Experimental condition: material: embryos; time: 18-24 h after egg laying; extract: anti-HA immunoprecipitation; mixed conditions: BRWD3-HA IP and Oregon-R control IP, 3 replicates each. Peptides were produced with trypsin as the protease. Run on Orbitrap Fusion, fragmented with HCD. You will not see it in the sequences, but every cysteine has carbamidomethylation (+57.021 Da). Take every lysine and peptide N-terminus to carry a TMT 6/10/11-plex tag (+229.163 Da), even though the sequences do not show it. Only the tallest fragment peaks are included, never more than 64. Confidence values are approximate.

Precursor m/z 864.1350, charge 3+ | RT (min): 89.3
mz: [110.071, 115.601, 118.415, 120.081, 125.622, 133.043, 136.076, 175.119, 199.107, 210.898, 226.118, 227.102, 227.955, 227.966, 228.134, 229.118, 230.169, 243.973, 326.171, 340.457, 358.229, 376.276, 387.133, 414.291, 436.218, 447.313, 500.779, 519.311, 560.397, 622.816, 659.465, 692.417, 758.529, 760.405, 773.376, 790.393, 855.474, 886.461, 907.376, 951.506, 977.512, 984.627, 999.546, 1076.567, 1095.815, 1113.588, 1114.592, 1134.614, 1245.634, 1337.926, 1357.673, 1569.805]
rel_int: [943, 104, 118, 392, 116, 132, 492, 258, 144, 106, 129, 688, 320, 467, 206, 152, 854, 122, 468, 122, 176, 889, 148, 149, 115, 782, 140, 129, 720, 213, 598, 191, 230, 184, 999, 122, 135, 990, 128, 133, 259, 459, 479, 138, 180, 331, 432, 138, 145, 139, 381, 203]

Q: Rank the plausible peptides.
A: QWGGDLINMTTCPEVVLAK
Posterior probability: 90%

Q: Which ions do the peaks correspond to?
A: 376.28 y1, 447.31 y2, 560.40 y3, 659.47 y4, 758.53 y5, 984.63 y7, 358.23 b1, 773.38 b5, 886.46 b6, 999.55 b7, 1113.59 b8, 326.17 int. PEV, 387.13 int. CPE, 133.04 immonium C(cam), 230.17 tag ion, 1114.59 b8+i

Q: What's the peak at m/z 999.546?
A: The ion b7 gives the peak at m/z 999.546; it corresponds to the first 7 residues (QWGGDLI), charge 1+.

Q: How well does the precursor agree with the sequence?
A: With a calculated m/z of 864.1306, the error comes to +5.1 ppm.

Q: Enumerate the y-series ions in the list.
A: y1, y2, y3, y4, y5 and y7.

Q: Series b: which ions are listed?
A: b1, b5, b6, b7 and b8.